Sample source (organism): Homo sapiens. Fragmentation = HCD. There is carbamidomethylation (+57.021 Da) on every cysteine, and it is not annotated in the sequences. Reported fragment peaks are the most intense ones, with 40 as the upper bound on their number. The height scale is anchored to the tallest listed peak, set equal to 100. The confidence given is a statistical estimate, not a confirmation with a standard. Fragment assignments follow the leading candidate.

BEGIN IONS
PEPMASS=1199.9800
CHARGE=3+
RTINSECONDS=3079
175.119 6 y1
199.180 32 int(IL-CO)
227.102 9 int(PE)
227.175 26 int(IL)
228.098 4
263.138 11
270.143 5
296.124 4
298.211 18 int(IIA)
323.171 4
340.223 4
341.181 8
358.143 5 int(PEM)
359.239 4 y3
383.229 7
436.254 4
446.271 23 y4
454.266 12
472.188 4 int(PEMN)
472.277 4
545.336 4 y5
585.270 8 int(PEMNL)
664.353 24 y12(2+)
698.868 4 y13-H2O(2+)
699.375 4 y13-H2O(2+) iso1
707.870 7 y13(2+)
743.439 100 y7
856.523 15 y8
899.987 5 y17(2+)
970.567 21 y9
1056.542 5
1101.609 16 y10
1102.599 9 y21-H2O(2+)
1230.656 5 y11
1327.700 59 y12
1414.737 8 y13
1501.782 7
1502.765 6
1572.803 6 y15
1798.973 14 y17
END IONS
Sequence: AYALARGFTAAGILSAHKIIASSPEMNLPTVSALR [0.90]
Mods: none
Formula: C161H265N45O46S
Theoretical neutral mass: 3596.9501 Da
Precursor error: -8.9 ppm
Share of listed intensity explained: 84%
Protein: Pyrroline-5-carboxylate reductase 2 (PYCR2, Q96C36)
Location: 12-46
Neutral mass: 3596.918 Da